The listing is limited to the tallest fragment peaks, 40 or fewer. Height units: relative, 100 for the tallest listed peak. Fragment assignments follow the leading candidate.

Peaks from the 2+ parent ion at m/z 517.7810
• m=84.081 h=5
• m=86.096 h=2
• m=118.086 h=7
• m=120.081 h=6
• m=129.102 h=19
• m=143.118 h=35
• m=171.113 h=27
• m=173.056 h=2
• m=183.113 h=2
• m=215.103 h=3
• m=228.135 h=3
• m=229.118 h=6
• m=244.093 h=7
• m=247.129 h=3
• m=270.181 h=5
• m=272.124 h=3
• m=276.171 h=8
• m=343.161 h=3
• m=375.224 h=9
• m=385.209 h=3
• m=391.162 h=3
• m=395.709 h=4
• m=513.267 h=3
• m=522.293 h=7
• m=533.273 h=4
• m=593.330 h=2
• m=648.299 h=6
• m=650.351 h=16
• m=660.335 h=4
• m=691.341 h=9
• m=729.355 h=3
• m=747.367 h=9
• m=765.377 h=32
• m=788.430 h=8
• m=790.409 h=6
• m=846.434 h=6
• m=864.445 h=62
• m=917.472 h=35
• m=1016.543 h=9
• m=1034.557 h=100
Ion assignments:
84.081	imm K-NH3
118.086	y1
120.081	imm F
143.118	a2
171.113	b2
173.056	internal DG
215.103	internal VD
229.118	y2-H2O
244.093	internal DGA
247.129	y2
270.181	b3
272.124	internal VDG
276.171	internal FK
343.161	internal VDGA
375.224	y3
385.209	b4
391.162	internal DGAF
513.267	b6
522.293	y4
593.330	y5
650.351	y6
660.335	b7
747.367	y7-H2O
765.377	y7
788.430	b8
846.434	y8-H2O
864.445	y8
917.472	b9
1034.557	prec
Top candidate: AVVDGAFKEV
Certainty: 0.99
PTMs: none; Molecular formula: C47H75N11O15; Error: +2.9 ppm; Bonds covered: 8 of 9; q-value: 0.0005; Source protein: Peroxiredoxin-2 (PRDX2, P32119); Species: Homo sapiens

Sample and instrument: The specimen is from Homo sapiens. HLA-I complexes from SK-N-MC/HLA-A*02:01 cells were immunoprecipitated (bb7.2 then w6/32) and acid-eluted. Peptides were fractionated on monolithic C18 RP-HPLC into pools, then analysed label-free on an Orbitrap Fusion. Recorded for this sample: run type: fraction series; strain: SK-N-MC expressing HLA-A*02:01; material: cells; health: Ewing sarcoma; treatment: untreated; extract: HLA class I peptides (bb7.2 immunoprecipitation); fraction: 8. The peptides were analyzed without enzymatic digestion. The experiment used Orbitrap Fusion as its mass spectrometer.